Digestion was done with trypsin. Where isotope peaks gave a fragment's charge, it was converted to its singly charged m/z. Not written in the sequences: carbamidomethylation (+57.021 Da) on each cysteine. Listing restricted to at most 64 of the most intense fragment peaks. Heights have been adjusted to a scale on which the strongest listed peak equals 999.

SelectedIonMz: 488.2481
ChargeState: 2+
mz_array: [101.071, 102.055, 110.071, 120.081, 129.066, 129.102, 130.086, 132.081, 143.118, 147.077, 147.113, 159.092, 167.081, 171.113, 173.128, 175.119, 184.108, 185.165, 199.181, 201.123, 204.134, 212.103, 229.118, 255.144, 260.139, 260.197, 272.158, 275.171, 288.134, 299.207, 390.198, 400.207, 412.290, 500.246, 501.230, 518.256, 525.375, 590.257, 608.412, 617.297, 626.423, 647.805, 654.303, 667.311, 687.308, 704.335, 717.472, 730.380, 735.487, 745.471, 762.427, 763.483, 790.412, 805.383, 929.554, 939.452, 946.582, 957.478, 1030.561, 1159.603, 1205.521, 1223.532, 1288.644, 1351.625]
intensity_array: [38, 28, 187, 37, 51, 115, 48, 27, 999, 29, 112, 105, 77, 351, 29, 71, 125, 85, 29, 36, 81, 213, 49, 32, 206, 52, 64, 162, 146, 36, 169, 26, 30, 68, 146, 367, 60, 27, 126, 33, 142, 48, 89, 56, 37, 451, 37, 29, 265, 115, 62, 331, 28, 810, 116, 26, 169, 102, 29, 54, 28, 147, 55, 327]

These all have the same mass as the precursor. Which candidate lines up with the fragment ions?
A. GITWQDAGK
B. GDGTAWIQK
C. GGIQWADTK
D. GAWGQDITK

Answer: A (GITWQDAGK).

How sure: confident
Peak identities: immonium Q 101.071; int. AG 129.066; y1-H2O 129.102; y1-NH3 130.086; a2 143.118; y1 147.113; immonium W 159.092; b2 171.113; y2 204.134; int. TW-CO 260.139; b3 272.158; y3 275.171; int. TW 288.134; y4 390.198; y5-H2O 500.246; y5-NH3 501.230; y5 518.256; y6-NH3 687.308; y6 704.335; y7 805.383